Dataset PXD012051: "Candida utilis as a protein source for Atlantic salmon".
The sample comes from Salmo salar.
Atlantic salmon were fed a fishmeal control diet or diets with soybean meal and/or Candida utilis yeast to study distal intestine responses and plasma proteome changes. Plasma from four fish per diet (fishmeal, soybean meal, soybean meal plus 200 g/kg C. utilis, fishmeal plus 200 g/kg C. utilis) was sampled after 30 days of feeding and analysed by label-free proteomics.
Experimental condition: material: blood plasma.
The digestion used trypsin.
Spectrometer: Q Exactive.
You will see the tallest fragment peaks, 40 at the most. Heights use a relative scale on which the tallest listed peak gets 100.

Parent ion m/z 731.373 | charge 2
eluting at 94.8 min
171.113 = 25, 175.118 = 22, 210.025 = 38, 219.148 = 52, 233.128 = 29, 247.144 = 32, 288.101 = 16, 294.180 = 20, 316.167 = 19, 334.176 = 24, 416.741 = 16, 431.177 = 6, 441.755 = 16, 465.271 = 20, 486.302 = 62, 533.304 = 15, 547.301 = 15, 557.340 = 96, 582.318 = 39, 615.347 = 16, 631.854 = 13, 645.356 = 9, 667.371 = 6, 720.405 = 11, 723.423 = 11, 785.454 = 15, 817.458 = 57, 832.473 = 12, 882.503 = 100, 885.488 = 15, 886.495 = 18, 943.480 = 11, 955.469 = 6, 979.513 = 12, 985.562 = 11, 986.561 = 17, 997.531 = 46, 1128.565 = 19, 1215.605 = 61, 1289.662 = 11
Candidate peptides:
#1 VFSMS(+27.99)PGLEPLTR	probable
Calculated mass: 1460.7334 Da; Share of listed intensity explained: 50%; Bonds covered: 8 of 12; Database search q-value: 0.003
Identified fragments: 882.503 is y8 | 486.302 is y4 | 1215.605 is y11 | 219.148 is a2 | 997.531 is y9 | 247.144 is b2 | 171.113 is GL internal | 334.176 is b3 | 175.118 is y1 | 316.167 is b3-H2O | 1128.565 is y10 | 615.347 is y5 | 441.755 is y8++ | 785.454 is y7 | 979.513 is y9-H2O